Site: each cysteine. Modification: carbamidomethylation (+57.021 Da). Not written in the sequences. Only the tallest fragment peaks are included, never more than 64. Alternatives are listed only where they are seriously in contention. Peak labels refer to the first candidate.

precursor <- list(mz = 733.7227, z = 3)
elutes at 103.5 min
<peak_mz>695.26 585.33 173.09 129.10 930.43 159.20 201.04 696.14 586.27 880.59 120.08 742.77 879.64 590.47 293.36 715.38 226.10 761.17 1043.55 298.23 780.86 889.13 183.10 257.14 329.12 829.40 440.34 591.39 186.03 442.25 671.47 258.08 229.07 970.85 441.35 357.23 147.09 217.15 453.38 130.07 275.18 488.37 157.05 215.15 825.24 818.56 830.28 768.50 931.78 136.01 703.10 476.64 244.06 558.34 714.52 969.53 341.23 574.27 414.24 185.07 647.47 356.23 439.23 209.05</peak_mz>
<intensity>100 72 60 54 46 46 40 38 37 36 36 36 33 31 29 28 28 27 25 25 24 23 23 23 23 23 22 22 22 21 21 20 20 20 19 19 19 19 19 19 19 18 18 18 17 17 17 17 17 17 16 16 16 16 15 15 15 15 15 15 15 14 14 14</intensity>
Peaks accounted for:
y4 488.37
y5 585.33
y5++ 293.36
y6 714.52
y7 829.40
y8 930.43
y13++ 742.77
b2 186.03
b3 257.14
b3++ 129.10
b7 715.38
y1-H2O 157.05
a3 229.07
y5 iso1 586.27
Ranked matches:
1. NAALTLMPCAILTDEPVTLR (confidence 90%)
Modified residues: only the fixed ones | Formula: C95H163N25O30S2 | Calculated monoisotopic mass: 2198.1439 Da | Explained intensity: 27% | Cleavages seen: 8 of 19 | From protein: UDP-N-acetylglucosamine 1-carboxyvinyltransferase (murA, A0A7Y7QUU0) | Precursor neutral mass: 2198.146 Da

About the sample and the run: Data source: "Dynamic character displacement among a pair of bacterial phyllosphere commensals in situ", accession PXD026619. The study's record names Rhizobium sp. Leaf68 and Sphingomonas sp. Leaf257. The protein sample was treated with trypsin for digestion. Fragmentation was carried out by HCD, with Orbitrap Fusion as the instrument. Fragment m/z values are accurate only to about 0.5.